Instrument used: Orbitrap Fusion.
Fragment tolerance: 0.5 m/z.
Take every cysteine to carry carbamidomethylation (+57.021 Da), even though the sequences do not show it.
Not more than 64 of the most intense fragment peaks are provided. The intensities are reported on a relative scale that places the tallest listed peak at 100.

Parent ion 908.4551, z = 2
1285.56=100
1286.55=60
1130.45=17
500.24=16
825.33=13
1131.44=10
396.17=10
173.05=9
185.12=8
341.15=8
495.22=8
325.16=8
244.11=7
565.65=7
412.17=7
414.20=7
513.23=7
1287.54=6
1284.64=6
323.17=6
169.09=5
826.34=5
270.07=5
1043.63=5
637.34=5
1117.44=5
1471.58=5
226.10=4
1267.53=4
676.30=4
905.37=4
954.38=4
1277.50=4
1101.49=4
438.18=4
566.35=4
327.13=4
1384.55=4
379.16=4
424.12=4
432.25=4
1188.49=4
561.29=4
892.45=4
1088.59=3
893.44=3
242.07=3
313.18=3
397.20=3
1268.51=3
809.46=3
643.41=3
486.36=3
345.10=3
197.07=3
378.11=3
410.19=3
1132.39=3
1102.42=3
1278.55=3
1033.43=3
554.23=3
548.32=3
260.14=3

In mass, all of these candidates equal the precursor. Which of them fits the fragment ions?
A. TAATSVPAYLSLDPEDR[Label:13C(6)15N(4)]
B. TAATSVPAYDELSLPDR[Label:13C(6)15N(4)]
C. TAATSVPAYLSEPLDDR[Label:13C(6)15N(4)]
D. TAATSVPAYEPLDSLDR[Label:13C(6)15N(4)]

Candidate D, TAATSVPAYEPLDSLDR[Label:13C(6)15N(4)].

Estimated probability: 99%
Annotated peaks: 173.05: b2 | 185.12: y1 | 226.10: b3-H2O | 244.11: b3 | 327.13: b4-H2O | 345.10: b4 | 396.17: y3-NH3 | 397.20: y3-NH3 M+1 | 414.20: b5-H2O | 432.25: b5 | 500.24: y4 | 513.23: b6-H2O | 643.41: y11++ | 825.33: y7 | 826.34: y7 M+1 | 954.38: y8 | 1088.59: b11 | 1117.44: y9 | 1188.49: y10 | 1267.53: y11-H2O | 1285.56: y11 | 1286.55: y11 M+1